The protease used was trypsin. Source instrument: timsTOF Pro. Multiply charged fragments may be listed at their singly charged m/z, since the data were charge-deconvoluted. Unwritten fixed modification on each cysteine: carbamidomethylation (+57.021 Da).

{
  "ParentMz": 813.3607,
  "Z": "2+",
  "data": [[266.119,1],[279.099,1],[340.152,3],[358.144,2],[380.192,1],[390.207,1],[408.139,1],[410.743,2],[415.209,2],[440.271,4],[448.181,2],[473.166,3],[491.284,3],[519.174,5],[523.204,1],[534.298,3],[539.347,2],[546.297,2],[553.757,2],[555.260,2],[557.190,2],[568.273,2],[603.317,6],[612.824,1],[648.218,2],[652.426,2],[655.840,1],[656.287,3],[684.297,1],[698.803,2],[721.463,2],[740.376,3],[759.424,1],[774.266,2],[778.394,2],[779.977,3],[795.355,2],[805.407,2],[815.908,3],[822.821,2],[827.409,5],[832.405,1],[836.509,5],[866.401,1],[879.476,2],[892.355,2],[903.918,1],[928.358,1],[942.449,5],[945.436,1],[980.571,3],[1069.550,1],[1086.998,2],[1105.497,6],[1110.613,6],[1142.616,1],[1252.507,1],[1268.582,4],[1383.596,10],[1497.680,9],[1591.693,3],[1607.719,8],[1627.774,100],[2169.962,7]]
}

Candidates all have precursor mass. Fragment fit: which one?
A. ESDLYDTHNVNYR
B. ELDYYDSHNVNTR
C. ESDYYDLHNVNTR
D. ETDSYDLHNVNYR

ELDYYDSHNVNTR, listed as B.

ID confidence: confident
Peak assignments: 340.152 (b3-H2O) | 390.207 (y3) | 603.317 (y5) | 656.287 (a5) | 684.297 (b5) | 740.376 (y6) | 827.409 (y7) | 942.449 (y8) | 1105.497 (y9) | 1268.582 (y10) | 1383.596 (y11)